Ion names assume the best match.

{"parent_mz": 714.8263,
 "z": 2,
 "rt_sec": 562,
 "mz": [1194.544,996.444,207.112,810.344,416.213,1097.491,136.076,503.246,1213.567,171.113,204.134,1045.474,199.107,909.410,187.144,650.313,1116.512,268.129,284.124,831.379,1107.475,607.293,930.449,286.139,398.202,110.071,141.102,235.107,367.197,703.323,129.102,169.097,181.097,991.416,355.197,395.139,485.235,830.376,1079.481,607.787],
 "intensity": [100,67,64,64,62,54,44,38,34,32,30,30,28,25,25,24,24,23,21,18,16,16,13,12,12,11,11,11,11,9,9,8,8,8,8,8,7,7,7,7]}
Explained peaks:
- 204.134: y2
- 416.213: y4
- 503.246: y5
- 650.313: y6
- 810.344: y7
- 909.410: y8
- 996.444: y9
- 1097.491: y10
- 1194.544: y11
- 235.107: b2
- 129.102: y1-18
- 398.202: y4-18
- 485.235: y5-18
- 1079.481: y10-18
- 207.112: a2
- 171.113: int(PT-28)
- 181.097: int(PT-18)
- 199.107: int(PT)
- 268.129: int(PTS-18)
- 286.139: int(PTS)
- 395.139: int(C[Carbamidomethyl]FS)
- 136.076: Imm-Y
Peptide: AYPTSVC[Carbamidomethyl]FSPDGK
Conf.: confident, 99%
Other candidates: none
Modifications: carbamidomethylation on C7 | Formula: C63H93N15O21S | Mass error: -0.7 ppm | Cleavages seen: 9 of 12 | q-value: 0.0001 | Observed mass: 1427.638 Da

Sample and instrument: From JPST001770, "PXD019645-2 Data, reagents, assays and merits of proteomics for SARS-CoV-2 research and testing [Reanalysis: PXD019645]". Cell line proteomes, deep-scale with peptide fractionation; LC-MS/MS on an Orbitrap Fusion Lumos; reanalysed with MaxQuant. Digestion of the proteins employed trypsin. Mass spectrometer: Orbitrap Fusion Lumos.